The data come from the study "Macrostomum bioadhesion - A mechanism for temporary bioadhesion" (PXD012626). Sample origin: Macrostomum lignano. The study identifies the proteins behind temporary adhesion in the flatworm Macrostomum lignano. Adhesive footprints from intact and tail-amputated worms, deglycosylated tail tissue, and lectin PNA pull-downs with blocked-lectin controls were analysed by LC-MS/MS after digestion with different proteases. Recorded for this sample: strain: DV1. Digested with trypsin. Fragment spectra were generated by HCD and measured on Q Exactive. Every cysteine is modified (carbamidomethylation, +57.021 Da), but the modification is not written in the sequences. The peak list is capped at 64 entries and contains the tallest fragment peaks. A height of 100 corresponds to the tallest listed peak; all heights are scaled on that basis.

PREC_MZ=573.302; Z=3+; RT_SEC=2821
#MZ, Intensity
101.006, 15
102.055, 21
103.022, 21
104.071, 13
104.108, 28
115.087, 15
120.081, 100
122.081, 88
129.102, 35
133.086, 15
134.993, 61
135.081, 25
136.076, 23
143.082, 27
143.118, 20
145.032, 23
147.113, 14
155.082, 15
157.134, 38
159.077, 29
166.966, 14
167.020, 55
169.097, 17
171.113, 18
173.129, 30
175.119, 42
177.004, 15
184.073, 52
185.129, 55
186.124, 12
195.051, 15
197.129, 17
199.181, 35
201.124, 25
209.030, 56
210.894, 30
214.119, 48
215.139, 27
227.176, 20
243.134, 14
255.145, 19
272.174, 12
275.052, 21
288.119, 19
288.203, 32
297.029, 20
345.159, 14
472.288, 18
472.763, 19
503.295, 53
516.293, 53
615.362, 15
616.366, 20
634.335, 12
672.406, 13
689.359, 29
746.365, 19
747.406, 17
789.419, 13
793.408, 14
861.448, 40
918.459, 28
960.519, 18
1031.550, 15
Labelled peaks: imm. E = 102.055; a2+ = 115.087; imm. F = 120.081; b2+ = 143.082; y1+ = 175.119; a3+ = 186.124; b3+ = 214.119; y5+ = 503.295; y7+ = 689.359
Leading candidate: AAALFAEINQGEGITGR
Reliability: 90%
Chemical formula: C74H120N22O25 | Calculated monoisotopic mass: 1716.8795 Da | Matched intensity: 20% | Cleavages seen: 5 of 16 | Order not fixed by the main ion series: L4-Q10, G11-E12, G13-G16